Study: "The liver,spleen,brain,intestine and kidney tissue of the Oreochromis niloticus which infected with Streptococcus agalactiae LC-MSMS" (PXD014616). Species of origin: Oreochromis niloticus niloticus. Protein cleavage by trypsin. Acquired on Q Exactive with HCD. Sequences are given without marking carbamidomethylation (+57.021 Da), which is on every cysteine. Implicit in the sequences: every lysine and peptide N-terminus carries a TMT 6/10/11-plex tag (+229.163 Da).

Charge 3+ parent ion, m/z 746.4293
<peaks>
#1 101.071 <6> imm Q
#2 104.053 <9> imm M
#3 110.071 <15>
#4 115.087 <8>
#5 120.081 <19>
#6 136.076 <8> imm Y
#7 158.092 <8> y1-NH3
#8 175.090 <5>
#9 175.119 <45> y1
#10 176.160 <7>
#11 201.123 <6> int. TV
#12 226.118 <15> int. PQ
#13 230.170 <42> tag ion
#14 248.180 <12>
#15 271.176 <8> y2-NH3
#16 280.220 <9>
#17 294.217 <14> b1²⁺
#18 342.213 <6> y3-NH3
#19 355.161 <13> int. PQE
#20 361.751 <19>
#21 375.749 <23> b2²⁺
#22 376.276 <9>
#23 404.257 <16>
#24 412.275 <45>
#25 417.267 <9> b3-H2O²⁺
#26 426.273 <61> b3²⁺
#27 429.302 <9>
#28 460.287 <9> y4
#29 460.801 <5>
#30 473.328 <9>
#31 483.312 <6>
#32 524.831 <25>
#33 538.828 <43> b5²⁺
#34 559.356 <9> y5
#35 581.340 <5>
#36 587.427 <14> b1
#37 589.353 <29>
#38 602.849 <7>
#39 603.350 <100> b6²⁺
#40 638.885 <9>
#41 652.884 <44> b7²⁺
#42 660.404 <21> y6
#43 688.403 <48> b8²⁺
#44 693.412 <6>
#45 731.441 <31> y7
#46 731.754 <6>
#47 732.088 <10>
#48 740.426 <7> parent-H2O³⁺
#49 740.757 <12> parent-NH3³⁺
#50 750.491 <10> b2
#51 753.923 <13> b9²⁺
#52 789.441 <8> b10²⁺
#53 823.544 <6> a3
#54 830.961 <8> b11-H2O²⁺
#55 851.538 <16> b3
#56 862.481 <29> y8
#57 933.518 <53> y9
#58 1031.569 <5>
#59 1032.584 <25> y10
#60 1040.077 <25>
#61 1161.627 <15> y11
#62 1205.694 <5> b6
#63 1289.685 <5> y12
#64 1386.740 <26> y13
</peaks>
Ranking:
* KYTPQEVAMATVTALR (confidence 0.99)
Modified residues: only the fixed ones
Calculated monoisotopic mass: 2236.2655 Da
Precursor error: +0.2 ppm
Explained intensity: 72%
Backbone bonds with an ion: 13 of 15
Species: Oreochromis niloticus
Precursor neutral mass: 2236.266 Da